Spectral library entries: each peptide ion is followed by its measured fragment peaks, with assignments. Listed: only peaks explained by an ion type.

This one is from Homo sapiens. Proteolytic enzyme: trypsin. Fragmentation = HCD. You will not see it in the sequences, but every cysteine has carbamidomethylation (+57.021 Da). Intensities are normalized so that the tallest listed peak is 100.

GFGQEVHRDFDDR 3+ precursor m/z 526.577
-----
'101.072' '4.3' "immonium Q"
'102.056' '4.4' "immonium E"
'110.072' '6.6' "immonium H"
'120.081' '100.0' "immonium F"
'175.120' '21.9' "y1+"
'177.103' '74.0' "a2+"
'186.088' '4.2' "int GQ"
'205.098' '14.6' "b2+"
'262.119' '2.3' "b3+"
'290.146' '45.8' "y2+"
'412.189' '3.9' "y6++"
'458.546' '3.5' "y11+++"
'480.718' '7.5' "y7++"
'507.569' '4.3' "y12+++"
'530.252' '9.0' "y8++"
'552.239' '4.9' "y4+"
'594.775' '16.9' "y9++"
'650.293' '2.1' "y10-NH3++"
'650.795' '3.1' "y10-NH3++ 13C"
'658.805' '9.4' "y10++"
'678.307' '3.3' "y11-H2O++"
'678.803' '10.0' "y11-NH3++"
'687.315' '79.8' "y11++"
-----
Reliability: 99%

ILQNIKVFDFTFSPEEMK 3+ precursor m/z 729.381
-----
'101.071' '24.7' "immonium Q"
'102.055' '10.4' "immonium E"
'104.053' '9.9' "immonium M"
'120.081' '100.0' "immonium F"
'129.102' '26.2' "y1-H2O+"
'130.086' '5.6' "y1-NH3+"
'147.112' '9.1' "y1+"
'185.092' '6.3' "int SP"
'199.180' '56.3' "a2+"
'200.139' '5.6' "int NI-CO"
'221.129' '11.4' "int FT-CO"
'227.102' '6.8' "int PE"
'227.175' '30.2' "b2+"
'228.134' '6.4' "int NI"
'235.106' '8.8' "int FS"
'242.149' '9.3' "int LQ"
'243.109' '6.6' "int QN"
'249.123' '2.9' "int FT"
'263.102' '3.1' "int FD"
'278.152' '6.0' "y2+"
'317.149' '2.9' "y5++"
'355.234' '6.1' "b3+"
'356.145' '10.2' "int PEE"
'356.191' '4.9' "int LQN"
'407.195' '3.0' "y3+"
'469.277' '7.2' "b4+"
'582.359' '7.0' "b5+"
'633.290' '35.6' "y5+"
'720.318' '37.5' "y6+"
'867.391' '42.8' "y7+"
'916.434' '5.4' "y15++"
'968.432' '16.9' "y8+"
'971.479' '5.2' "y16-H2O++"
'971.966' '15.1' "y16-NH3++"
'980.474' '16.5' "y16++"
'1037.013' '7.0' "y17++"
'1071.632' '7.6' "b9+"
'1115.508' '8.1' "y9+"
'1230.520' '6.1' "y10+"
'1377.587' '3.2' "y11+"
'1476.665' '3.4' "y12+"
-----
Reliability: 99%

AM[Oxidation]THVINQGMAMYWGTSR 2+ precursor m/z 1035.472
-----
'110.071' '40.1' "immonium H"
'175.118' '13.0' "y1+"
'209.139' '22.1' "int HV-CO"
'211.118' '10.0' "int TH-CO"
'221.102' '11.7' "int TH-H2O"
'237.134' '24.7' "int HV"
'239.113' '25.0' "int TH"
'245.125' '9.1' "y2-NH3+"
'262.150' '10.2' "y2+"
'338.182' '22.6' "int THV"
'350.218' '8.5' "int HVI"
'393.187' '22.4' "b4-CH4SO+"
'420.220' '18.8' "y4+"
'429.192' '9.7' "a4+"
'439.174' '10.3' "b4-H2O+"
'457.185' '50.1' "b4+"
'464.259' '23.5' "int HVIN"
'492.256' '41.2' "b5-CH4SO+"
'528.259' '41.1' "a5+"
'538.242' '6.1' "b5-H2O+"
'556.252' '36.9' "b5+"
'606.301' '22.9' "y5+"
'669.338' '10.0' "b6+"
'769.363' '15.1' "y6+"
'900.406' '13.1' "y7+"
'971.435' '21.7' "y8+"
'1003.476' '9.4' "precursor-CH4SO++"
'1102.487' '6.4' "y9+"
'1159.494' '39.1' "y10+"
'1287.562' '31.4' "y11+"
'1401.599' '97.2' "y12+"
'1514.684' '100.0' "y13+"
'1613.750' '39.1' "y14+"
-----
Reliability: 99%